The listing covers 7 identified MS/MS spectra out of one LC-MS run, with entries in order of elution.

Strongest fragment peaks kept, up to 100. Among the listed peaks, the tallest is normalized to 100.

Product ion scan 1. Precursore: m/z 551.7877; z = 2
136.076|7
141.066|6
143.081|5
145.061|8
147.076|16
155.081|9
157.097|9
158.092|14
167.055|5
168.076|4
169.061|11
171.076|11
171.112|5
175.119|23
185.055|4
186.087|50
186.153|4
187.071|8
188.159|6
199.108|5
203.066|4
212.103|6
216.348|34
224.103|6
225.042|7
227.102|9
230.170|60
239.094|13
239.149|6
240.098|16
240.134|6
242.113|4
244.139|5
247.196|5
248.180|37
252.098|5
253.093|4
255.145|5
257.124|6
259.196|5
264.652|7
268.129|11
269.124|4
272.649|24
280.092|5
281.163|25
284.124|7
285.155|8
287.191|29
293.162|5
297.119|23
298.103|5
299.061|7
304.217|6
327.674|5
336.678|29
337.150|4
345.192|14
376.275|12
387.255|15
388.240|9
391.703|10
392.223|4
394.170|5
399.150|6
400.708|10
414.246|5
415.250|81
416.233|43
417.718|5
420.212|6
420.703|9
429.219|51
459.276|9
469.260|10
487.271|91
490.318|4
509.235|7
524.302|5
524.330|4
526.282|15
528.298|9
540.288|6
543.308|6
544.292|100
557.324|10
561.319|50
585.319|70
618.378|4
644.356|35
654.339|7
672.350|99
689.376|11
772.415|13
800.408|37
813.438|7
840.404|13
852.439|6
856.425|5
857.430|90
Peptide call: [TMT6plex]-GEAGQQGVAG - very strong
Mods: a TMT 6/10/11-plex tag on the N-terminus; Elemental formula: C42[13C]4H76N13[15N]O17; Bonds covered: 8 of 9; Protein: Type I collagen (A0A3G1ZIU1); Residues the ladder does not order: A9-G10
Peak assignments:
147.076	y2
230.170	tag ion
257.124	internal AGQ
259.196	a1
285.155	y4-18
287.191	b1
388.240	a2
416.233	b2
459.276	a3
469.260	b3-18
487.271	b3
526.282	b4-18
544.292	b4
644.356	a5
654.339	b5-18
672.350	b5
772.415	a6
800.408	b6
840.404	b7-17
857.430	b7

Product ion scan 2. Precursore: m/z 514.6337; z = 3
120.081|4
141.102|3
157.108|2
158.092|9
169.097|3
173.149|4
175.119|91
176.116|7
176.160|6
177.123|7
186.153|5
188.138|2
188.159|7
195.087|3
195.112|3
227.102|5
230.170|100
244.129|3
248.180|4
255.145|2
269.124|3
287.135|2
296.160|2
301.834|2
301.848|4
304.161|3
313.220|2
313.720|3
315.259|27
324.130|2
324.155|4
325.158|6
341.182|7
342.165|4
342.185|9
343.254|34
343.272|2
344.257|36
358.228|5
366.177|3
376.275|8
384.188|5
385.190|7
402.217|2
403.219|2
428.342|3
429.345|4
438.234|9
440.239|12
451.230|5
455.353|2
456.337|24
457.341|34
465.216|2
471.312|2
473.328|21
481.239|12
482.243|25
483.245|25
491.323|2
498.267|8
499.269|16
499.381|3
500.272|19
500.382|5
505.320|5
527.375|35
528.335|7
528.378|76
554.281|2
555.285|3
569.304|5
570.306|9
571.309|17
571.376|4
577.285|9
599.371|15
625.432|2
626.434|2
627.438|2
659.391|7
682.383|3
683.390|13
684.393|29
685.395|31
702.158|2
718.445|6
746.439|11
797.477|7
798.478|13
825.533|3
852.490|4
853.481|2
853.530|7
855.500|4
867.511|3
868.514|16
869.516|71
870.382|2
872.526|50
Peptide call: [TMT6plex]-QLGAFHGEPK[TMT6plex] - strong
Mods: a TMT 6/10/11-plex tag on the N-terminus and a TMT 6/10/11-plex tag on K10; Elemental formula: C65[13C]8H114N16[15N]2O18; Bonds covered: 8 of 9; Protein: Hemocyanin type 1 (A0A7R6RYX0); Residues the ladder does not order: G7-E8
Peak assignments:
120.081	imm(F)
230.170	tag ion
358.228	b1
376.275	y1
471.312	b2
473.328	y2
499.269	y7-17^2+
528.335	b3
571.376	a4
599.371	b4
659.391	y4
718.445	a5
746.439	b5

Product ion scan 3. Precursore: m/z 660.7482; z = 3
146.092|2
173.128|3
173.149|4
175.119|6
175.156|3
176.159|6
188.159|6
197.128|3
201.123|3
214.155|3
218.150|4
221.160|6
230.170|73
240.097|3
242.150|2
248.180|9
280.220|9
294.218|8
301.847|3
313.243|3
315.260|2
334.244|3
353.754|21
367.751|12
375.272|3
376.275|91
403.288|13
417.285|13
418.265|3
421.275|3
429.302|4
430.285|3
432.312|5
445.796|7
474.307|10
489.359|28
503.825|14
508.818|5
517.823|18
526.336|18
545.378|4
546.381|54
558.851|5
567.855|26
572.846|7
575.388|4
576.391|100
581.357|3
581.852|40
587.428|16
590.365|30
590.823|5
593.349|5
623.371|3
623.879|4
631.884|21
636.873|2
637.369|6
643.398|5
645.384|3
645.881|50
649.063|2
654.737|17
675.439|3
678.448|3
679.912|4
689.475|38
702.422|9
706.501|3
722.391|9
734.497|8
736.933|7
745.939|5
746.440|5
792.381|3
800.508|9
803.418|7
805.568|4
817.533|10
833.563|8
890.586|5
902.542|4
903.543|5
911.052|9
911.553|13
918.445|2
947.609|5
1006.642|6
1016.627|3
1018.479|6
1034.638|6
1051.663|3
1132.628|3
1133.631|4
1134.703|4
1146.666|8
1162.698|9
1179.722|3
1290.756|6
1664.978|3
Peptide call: [TMT6plex]-K[TMT6plex]FVGGSQQISIK[TMT6plex] as its M+1 isotope - very strong
Mods: a TMT 6/10/11-plex tag on the N-terminus, a TMT 6/10/11-plex tag on K1 and a TMT 6/10/11-plex tag on K12; Elemental formula: C82[13C]12H158N19[15N]3O23; Bonds covered: 11 of 11; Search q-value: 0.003; Protein: Amine oxidase (A0A977R1B8); Residues the ladder does not order: none
Peak assignments:
173.128	internal IS-28
201.123	internal IS
214.155	internal QI-28
230.170	tag ion
242.150	internal QI
294.218	b1^2+
367.751	b2^2+
376.275	y1
417.285	b3^2+
445.796	b4^2+
474.307	b5^2+
489.359	y2
508.818	b6-18^2+
517.823	b6^2+
572.846	b7-18^2+
576.391	y3
581.852	b7^2+
587.428	b1
623.371	y10^2+
636.873	b8-18^2+
637.369	b8-17^2+
645.881	b8^2+
654.737	precursor-17^3+
689.475	y4
702.422	b9^2+
706.501	a2
734.497	b2
736.933	b10-18^2+
745.939	b10^2+
746.440	b10^2+ iso1
800.508	y5-17
805.568	a3
817.533	y5
833.563	b3
890.586	b4
947.609	b5
1006.642	a6
1016.627	b6-18
1034.638	b6
1134.703	a7
1146.666	y9
1162.698	b7
1290.756	b8

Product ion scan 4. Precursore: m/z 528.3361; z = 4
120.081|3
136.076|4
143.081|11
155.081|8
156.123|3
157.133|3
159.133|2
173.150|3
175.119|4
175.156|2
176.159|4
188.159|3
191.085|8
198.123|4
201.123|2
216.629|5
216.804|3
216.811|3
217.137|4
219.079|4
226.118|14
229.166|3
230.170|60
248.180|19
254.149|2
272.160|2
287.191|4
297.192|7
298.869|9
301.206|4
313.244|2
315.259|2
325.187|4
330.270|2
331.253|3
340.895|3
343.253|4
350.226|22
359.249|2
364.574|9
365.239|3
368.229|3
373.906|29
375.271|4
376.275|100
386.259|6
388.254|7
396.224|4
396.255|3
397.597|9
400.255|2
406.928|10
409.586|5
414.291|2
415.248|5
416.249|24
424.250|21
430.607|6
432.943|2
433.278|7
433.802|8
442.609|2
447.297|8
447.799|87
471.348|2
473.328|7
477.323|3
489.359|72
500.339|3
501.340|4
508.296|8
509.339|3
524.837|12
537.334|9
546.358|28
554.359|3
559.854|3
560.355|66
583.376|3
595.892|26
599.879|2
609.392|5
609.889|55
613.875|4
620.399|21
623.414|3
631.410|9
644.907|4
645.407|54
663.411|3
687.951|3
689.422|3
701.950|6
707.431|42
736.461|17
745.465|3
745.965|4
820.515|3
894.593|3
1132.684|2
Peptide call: [TMT6plex]-GHIK[TMT6plex]PGAVAISMIK[TMT6plex] as its M+1 isotope - very strong
Mods: a TMT 6/10/11-plex tag on the N-terminus, a TMT 6/10/11-plex tag on K4 and a TMT 6/10/11-plex tag on K14; Elemental formula: C88[13C]12H172N21[15N]3O22S; Bonds covered: 12 of 13; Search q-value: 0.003; Protein: Glycerol-3-phosphate dehydrogenase [NAD(+)] (Gpdc1, A0A4Y1XS90); Residues the ladder does not order: P5-G6
Peak assignments:
155.081	internal PG
191.085	internal SM-28
201.123	internal IS
219.079	internal SM
226.118	internal PGA
230.170	tag ion
254.149	internal AIS-18
272.160	internal AIS
287.191	b1
298.869	b4^3+
325.187	internal PGAV
350.226	b6^3+
359.249	y1-17
373.906	b7^3+
376.275	y1
396.224	internal PGAVA
396.255	a2
406.928	b8^3+
424.250	b2
430.607	b9^3+
447.799	b4^2+
471.348	y2-18
489.359	y2
509.339	a3
524.837	b6^2+
537.334	b3
560.355	b7^2+
583.376	internal K[TMT6plex]PGA
609.889	b8^2+
620.399	y3
645.407	b9^2+
689.422	y4-18
701.950	b10^2+
707.431	y4
736.461	b11-18^2+
745.465	b11^2+
745.965	b11^2+ iso1
820.515	y5
894.593	b4

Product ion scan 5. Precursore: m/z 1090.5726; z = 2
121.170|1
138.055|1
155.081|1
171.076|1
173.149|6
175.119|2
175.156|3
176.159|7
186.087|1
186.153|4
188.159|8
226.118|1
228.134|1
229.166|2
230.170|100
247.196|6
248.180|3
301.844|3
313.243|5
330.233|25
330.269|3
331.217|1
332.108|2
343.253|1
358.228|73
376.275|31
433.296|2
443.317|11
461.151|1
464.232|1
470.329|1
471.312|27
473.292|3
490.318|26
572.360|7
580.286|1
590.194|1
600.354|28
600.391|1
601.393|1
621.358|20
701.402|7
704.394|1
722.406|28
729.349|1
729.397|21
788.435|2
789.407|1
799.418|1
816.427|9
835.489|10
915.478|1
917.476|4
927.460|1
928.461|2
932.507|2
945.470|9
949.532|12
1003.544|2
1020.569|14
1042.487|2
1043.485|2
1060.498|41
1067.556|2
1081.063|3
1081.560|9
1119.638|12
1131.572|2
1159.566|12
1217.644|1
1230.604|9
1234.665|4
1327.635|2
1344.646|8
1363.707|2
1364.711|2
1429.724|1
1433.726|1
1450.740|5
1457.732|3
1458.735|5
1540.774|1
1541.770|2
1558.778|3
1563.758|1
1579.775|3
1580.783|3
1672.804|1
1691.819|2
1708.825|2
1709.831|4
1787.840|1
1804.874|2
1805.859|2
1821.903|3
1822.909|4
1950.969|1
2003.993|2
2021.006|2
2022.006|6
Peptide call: [TMT6plex]-QIEESEDVANLTMNK[TMT6plex] as its M+1 isotope - very strong
Mods: a TMT 6/10/11-plex tag on the N-terminus and a TMT 6/10/11-plex tag on K15; Elemental formula: C86[13C]8H157N21[15N]2O33S; Bonds covered: 14 of 14; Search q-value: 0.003; Protein: Paramyosin (A0A286QYA2); Residues the ladder does not order: none
Peak assignments:
186.087	internal AN
228.134	internal NL
230.170	tag ion
330.233	a1
332.108	internal SED
358.228	b1
376.275	y1
443.317	a2
461.151	internal ESED
471.312	b2
473.292	y2-17
490.318	y2
572.360	a3
600.354	b3
621.358	y3
701.402	a4
704.394	y4-18
722.406	y4
729.397	b4
788.435	a5
816.427	b5
835.489	y5
917.476	a6
927.460	b6-18
928.461	b6-18 iso1
932.507	y6-17
945.470	b6
949.532	y6
1003.544	y7-17
1020.569	y7
1042.487	b7-18
1043.485	b7-18 iso1
1060.498	b7
1081.063	precursor-18^2+
1081.560	precursor-17^2+
1119.638	y8
1131.572	a8
1159.566	b8
1217.644	y9-17
1230.604	b9
1234.665	y9
1344.646	b10
1363.707	y10
1364.711	y10 iso1
1450.740	y11
1457.732	b11
1458.735	b11 iso1
1540.774	b12-18
1541.770	b12-18 iso1
1558.778	b12
1579.775	y12
1580.783	y12 iso1
1672.804	b13-17
1708.825	y13
1709.831	y13 iso1
1804.874	y14-17
1821.903	y14
1822.909	y14 iso1

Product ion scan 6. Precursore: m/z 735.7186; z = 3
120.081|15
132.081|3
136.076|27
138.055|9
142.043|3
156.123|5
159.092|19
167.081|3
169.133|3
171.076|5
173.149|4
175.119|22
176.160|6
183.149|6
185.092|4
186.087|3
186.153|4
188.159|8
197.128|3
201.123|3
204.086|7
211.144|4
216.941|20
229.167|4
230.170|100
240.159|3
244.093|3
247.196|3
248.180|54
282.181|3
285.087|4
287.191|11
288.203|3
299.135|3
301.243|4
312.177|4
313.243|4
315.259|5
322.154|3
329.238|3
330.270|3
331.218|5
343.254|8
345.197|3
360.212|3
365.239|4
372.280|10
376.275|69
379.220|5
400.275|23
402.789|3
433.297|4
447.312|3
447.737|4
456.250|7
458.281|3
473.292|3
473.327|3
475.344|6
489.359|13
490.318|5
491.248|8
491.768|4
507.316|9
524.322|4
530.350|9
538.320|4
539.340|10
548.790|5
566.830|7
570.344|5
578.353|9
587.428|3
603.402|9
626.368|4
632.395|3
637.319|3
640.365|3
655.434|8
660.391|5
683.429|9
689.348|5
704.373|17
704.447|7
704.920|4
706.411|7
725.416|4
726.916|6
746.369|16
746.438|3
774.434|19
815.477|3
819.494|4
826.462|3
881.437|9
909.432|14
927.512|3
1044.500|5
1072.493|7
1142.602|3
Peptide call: [TMT6plex]-GLPYNHANC[Carbamidomethyl]EIQAMK[TMT6plex] as its M+1 isotope - very strong
Mods: a TMT 6/10/11-plex tag on the N-terminus, carbamidomethylation on C9 and a TMT 6/10/11-plex tag on K15; Elemental formula: C90[13C]8H156N24[15N]2O27S2; Bonds covered: 12 of 14; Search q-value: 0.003; Protein: Hemocyanin type 1 (A0A7R6RYX0); Residues the ladder does not order: P3-Y4, C9-E10
Peak assignments:
136.076	imm(Y)
230.170	tag ion
287.191	b1
345.197	y4-17^2+
372.280	a2
376.275	y1
400.275	b2
447.737	b6-17^2+
456.250	b6^2+
491.768	b7^2+
507.316	y2
548.790	b8^2+
578.353	y3
632.395	a4
660.391	b4
706.411	y4
746.438	a5
774.434	b5
819.494	y5

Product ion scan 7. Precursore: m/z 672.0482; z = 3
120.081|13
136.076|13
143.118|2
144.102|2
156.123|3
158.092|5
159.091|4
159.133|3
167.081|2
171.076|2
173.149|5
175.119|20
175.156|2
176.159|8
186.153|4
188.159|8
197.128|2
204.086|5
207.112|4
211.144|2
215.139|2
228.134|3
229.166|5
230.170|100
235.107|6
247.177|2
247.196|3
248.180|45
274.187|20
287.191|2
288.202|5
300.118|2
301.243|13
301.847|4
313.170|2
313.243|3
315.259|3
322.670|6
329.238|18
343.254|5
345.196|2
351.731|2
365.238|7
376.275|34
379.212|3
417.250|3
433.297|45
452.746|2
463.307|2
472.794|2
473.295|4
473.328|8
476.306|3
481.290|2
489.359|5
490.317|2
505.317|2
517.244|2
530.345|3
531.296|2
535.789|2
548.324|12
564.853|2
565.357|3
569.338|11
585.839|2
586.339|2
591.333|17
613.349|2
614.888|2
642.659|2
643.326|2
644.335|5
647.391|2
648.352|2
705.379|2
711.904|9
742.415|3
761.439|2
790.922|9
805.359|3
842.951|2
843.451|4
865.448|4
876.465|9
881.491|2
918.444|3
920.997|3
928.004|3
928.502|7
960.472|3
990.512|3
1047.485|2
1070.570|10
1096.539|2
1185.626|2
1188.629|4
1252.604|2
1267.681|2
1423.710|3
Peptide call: [TMT6plex]-VFDGIDMTK[TMT6plex]DGK[TMT6plex] as its M+1 isotope - very strong
Mods: a TMT 6/10/11-plex tag on the N-terminus, a TMT 6/10/11-plex tag on K9 and a TMT 6/10/11-plex tag on K12; Elemental formula: C81[13C]12H152N17[15N]3O26S; Bonds covered: 9 of 11; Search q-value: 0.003; Protein: Calmodulin-like protein 3 (A0A565DC68); Residues the ladder does not order: M7-K9
Peak assignments:
120.081	imm(F)
230.170	tag ion
301.243	a1
329.238	b1
376.275	y1
433.297	y2
476.306	b2
531.296	y3-17
548.324	y3
569.338	y6^2+
591.333	b3
648.352	b4
705.379	internal DMTK[TMT6plex]
711.904	y9^2+
761.439	b5
790.922	b10^2+
842.951	y11^2+
843.451	y11^2+ iso1
876.465	b6

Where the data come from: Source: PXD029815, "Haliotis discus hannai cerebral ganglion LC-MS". The material is from Haliotis discus hannai. Enzyme used for proteolysis: trypsin. Fragmentation: HCD; instrument: LTQ FT.